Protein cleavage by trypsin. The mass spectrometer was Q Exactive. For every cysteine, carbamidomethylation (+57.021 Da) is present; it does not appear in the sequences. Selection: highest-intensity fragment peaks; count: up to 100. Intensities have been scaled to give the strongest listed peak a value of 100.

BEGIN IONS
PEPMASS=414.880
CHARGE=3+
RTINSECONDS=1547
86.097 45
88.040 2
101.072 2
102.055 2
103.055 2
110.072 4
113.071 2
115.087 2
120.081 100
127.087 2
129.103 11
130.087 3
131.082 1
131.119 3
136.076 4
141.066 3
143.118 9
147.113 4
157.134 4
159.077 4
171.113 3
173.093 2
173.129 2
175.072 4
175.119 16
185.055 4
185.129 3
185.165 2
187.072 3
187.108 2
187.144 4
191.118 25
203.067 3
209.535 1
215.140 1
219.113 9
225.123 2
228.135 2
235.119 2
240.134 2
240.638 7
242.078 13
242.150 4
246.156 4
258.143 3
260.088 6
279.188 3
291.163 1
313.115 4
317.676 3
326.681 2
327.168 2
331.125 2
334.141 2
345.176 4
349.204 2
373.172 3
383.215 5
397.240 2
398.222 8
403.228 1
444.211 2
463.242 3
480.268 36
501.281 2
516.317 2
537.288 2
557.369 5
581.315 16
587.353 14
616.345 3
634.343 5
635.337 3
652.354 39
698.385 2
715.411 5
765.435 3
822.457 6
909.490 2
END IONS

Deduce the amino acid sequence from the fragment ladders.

Neutral precursor mass: 1241.618 Da, from m/z 414.880 at charge 3+.

y fragments, read from the C-terminus, starting with one water and one proton (19.018):
y1 175.119: +156.101 = R
y2 246.156: +71.037 = A
y3 383.215: +137.059 = H
y4 480.268: +97.053 = P
y5 581.315: +101.047 = T
y6 652.354: +71.039 = A
y7 765.435: +113.081 = L/I
y8 822.457: +57.022 = G
y9 909.490: +87.033 = S
Last y ion to whole peptide (MH+): 333.14 = a gap consistent with F + W

b series from the N-terminal end, starting value H+ (1.007):
b2 219.113: +218.106 = a gap consistent with A + F
b3 334.141: +115.028 = D

What the steps support is [218.106]DSGLATPHAR; they leave the rest open. Read L as L or I.

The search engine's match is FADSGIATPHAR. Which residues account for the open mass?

FA accounts for the 218.106 gap (calc. 218.106).
Its calculated mass is 1241.615 Da, and the precursor gives 1241.618.

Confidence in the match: 99%
Fragment ions: 86.097 (imm. L/I) | 88.040 (imm. D) | 110.072 (imm. H) | 120.081 (imm. F) | 143.118 (internal GI-CO) | 157.134 (internal IA-CO) | 159.077 (internal AD-CO) | 171.113 (internal GI) | 173.093 (internal AT) | 175.072 (internal DS-CO) | 175.119 (y(1)+) | 185.055 (internal DS-H2O) | 185.129 (internal IA) | 187.072 (internal AD) | 191.118 (a(2)+) | 203.067 (internal DS) | 219.113 (b(2)+) | 235.119 (internal PH) | 240.134 (internal SGI-H2O) | 240.638 (y(4)++) | 242.078 (internal DSG-H2O) | 242.150 (internal GIA) | 246.156 (y(2)+) | 258.143 (internal SGI) | 260.088 (internal DSG) | 291.163 (y(5)++) | 317.676 (y(6)-H2O++) | 326.681 (y(6)++) | 331.125 (internal ADSG) | 334.141 (b(3)+) | 373.172 (internal DSGI) | 383.215 (y(3)+) | 463.242 (y(4)-NH3+) | 480.268 (y(4)+) | 581.315 (y(5)+) | 634.343 (y(6)-H2O+) | 652.354 (y(6)+) | 765.435 (y(7)+) | 822.457 (y(8)+) | 909.490 (y(9)+)